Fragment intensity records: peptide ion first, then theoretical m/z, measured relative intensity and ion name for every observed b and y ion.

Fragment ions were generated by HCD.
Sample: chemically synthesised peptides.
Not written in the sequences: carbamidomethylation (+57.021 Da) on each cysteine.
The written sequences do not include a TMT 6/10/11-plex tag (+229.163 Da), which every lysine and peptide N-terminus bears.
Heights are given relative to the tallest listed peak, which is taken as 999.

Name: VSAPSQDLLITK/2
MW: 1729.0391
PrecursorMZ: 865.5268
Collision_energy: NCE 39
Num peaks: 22
329.24 719 b1
376.28 509 y1
416.27 999 b2
477.32 779 y2
487.31 839 b3
584.36 30 b4
590.41 450 y3
622.38 10 y9(2+)
671.39 70 b5
703.49 250 y4
799.45 60 b6
816.58 240 y5
914.48 460 b7
931.60 80 y6
1027.56 200 b8
1059.66 30 y7
1140.65 150 b9
1146.69 30 y8
1243.75 160 y9
1253.73 50 b10
1314.78 30 y10
1401.82 60 y11

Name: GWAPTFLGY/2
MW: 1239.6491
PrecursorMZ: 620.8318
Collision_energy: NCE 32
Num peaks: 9
182.08 200 y1
239.10 190 y2
352.19 40 y3
473.27 80 b2
544.31 480 b3
742.41 589 b5
889.48 999 b6
1002.56 160 b7
1059.58 120 b8

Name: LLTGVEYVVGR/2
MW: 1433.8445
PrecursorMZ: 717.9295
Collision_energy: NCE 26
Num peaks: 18
175.12 260 y1
232.14 140 y2
331.21 110 y3
343.25 999 b1
456.34 649 b2
557.39 310 b3
593.34 599 y5
614.41 90 b4
713.48 150 b5
722.38 100 y6
842.52 679 b6
878.47 430 y8
979.52 769 y9
1005.58 370 b7
1092.60 949 y10
1104.65 400 b8
1203.72 240 b9
1260.74 190 b10

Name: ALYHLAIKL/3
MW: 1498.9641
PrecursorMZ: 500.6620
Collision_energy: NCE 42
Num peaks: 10
301.21 210 b1
357.71 290 b4(2+)
414.29 639 b2
449.77 30 b6(2+)
489.36 290 y2
577.35 999 b3
602.44 150 y3
673.48 240 y4
714.41 90 b4
786.57 60 y5

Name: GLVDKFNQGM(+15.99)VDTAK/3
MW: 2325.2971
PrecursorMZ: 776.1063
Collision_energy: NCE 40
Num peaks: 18
287.19 410 b1
376.28 619 y1
400.28 500 b2
447.31 519 y2
486.32 120 b5(2+)
499.34 300 b3
548.36 769 y3
559.85 100 b6(2+)
614.37 999 b4
616.87 290 b7(2+)
663.39 340 y4
680.90 160 b8(2+)
709.41 250 b9(2+)
762.46 190 y5
909.49 20 y6
971.63 30 b5
1232.74 60 b7
1951.04 30 b14

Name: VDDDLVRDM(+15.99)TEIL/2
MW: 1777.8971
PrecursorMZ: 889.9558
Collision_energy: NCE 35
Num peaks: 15
245.19 87 y2
329.24 391 b1
444.27 652 b2
521.79 174 b7(2+)
559.29 608 b3
579.30 695 b8(2+)
674.32 999 b4
767.87 261 b11(2+)
787.40 565 b5
824.41 130 b12(2+)
886.47 478 b6
1105.59 87 y9
1157.60 174 b8
1220.62 87 y10
1335.65 87 y11

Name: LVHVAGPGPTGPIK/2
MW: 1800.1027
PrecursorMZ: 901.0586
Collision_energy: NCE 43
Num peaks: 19
343.25 999 b1
376.28 410 y1
442.32 939 b2
480.80 20 b8(2+)
489.36 20 y2
579.38 799 b3
586.41 260 y3
643.43 300 y4
678.45 230 b4
744.48 30 y5
749.49 130 b5
806.51 70 b6
841.53 130 y6
898.56 70 y7
960.58 20 b8
995.61 120 y8
1052.63 90 y9
1123.67 70 y10
1222.74 20 y11

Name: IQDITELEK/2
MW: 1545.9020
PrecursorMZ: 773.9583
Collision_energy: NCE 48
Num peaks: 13
343.25 490 b1
376.28 330 y1
471.31 230 b2
505.32 130 y2
586.34 999 b3
618.40 90 y3
699.42 110 b4
747.45 40 y4
800.47 70 b5
848.49 50 y5
929.51 70 b6
961.58 10 y6
1042.60 10 b7

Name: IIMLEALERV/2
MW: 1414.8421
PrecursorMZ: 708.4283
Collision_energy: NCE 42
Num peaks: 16
118.09 20 y1
274.19 430 y2
343.25 999 b1
403.23 60 y3
456.34 689 b2
516.31 80 y4
587.38 959 b3
649.89 80 b9(2+)
700.46 529 b4
716.39 100 y6
829.51 869 b5
900.54 569 b6
960.52 290 y8
1013.63 100 b7
1073.60 440 y9
1142.67 80 b8

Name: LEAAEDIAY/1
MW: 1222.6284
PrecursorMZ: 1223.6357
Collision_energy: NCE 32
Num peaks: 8
343.25 90 b1
472.30 200 b2
543.33 170 b3
614.37 160 b4
743.41 160 b5
858.44 999 b6
971.52 280 b7
1042.56 220 b8

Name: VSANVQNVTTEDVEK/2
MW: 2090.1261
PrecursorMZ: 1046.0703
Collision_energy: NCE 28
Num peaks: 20
329.24 736 b1
376.28 841 y1
416.27 210 b2
487.31 526 b3
505.32 421 y2
601.35 526 b4
604.39 999 y3
700.42 631 b5
719.41 210 y4
828.48 421 b6
848.46 210 y5
942.52 263 b7
949.50 210 y6
1041.59 631 b8
1050.55 946 y7
1142.64 263 b9
1149.62 210 y8
1263.66 421 y9
1391.72 421 y10
1487.75 421 b12

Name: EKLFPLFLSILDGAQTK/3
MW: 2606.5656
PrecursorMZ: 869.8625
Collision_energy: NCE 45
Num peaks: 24
358.74 170 b2(2+)
359.21 80 b1
376.28 260 y1
415.28 340 b3(2+)
477.32 250 y2
488.82 999 b4(2+)
537.34 340 b5(2+)
593.88 649 b6(2+)
605.38 130 y3
667.42 280 b7(2+)
676.42 60 y4
716.47 210 b2
723.96 60 b8(2+)
733.44 230 y5
767.48 20 b9(2+)
829.55 190 b3
848.47 160 y6
961.55 110 y7
976.62 300 b4
1073.68 30 b5
1074.64 20 y8
1161.67 30 y9
1186.76 80 b6
1333.83 40 b7

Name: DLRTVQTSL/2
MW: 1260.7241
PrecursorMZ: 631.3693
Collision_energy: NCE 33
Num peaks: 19
132.10 110 y1
219.13 480 y2
320.18 160 y3
345.20 989 b1
358.22 240 b4(2+)
407.75 180 b5(2+)
448.24 70 y4
458.28 120 b2
471.78 539 b6(2+)
522.31 639 b7(2+)
565.82 999 b8(2+)
614.38 100 b3
715.43 20 b4
804.46 80 y7
814.50 80 b5
917.54 659 y8
942.56 120 b6
1043.60 40 b7
1130.64 20 b8

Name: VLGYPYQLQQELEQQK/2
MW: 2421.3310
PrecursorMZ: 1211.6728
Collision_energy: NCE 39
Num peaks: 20
329.24 759 b1
376.28 360 y1
442.32 450 b2
499.34 999 b3
504.33 260 y2
632.39 330 y3
662.41 779 b4
759.46 30 b5
761.44 240 y4
874.52 200 y5
922.52 90 b6
1003.56 120 y6
1050.58 150 b7
1131.62 100 y7
1163.67 70 b8
1259.68 70 y8
1291.72 30 b9
1372.76 60 y9
1548.83 20 b11
1760.94 30 y12